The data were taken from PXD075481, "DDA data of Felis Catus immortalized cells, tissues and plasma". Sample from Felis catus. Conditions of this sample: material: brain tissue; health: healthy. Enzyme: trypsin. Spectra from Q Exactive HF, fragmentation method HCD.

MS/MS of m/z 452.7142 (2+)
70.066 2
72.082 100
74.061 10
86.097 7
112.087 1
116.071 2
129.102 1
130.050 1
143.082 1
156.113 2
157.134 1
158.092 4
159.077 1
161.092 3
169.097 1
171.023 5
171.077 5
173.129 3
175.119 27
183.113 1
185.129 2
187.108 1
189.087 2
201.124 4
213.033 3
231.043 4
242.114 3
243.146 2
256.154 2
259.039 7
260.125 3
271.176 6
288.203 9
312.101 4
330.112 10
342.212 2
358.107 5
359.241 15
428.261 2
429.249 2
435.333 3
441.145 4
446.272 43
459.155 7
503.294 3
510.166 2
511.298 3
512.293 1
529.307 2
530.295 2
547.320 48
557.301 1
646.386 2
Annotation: imm. V at 72.082, y(5) at 547.320, y(4) at 446.272, y(1) at 175.119, y(3) at 359.241, a(3) at 330.112, imm. T at 74.061, y(2) at 288.203, b(4) at 459.155, b(2) at 259.039, imm. L/I at 86.097, y(2)-NH3 at 271.176, int TS-H2O at 171.077, b(3) at 358.107, int VT at 201.124, a(2) at 231.043, b(4)-H2O at 441.145, y(1)-NH3 at 158.092, int TSA-H2O at 242.114, int TS-CO at 161.092, int VT-CO at 173.129, int TSA at 260.125, int TS at 189.087, y(5)-H2O at 529.307, y(3)-NH3 at 342.212, y(6) at 646.386, int AL at 185.129, y(5)-NH3 at 530.295, y(4)-NH3 at 429.249, y(4)-H2O at 428.261, int SA at 159.077, imm. R-NH3 at 112.087, int AL-CO at 157.134, int VT-H2O at 183.113
Leading candidate: C[Pyro-carbamidomethyl]DVTSALR, likely, 75%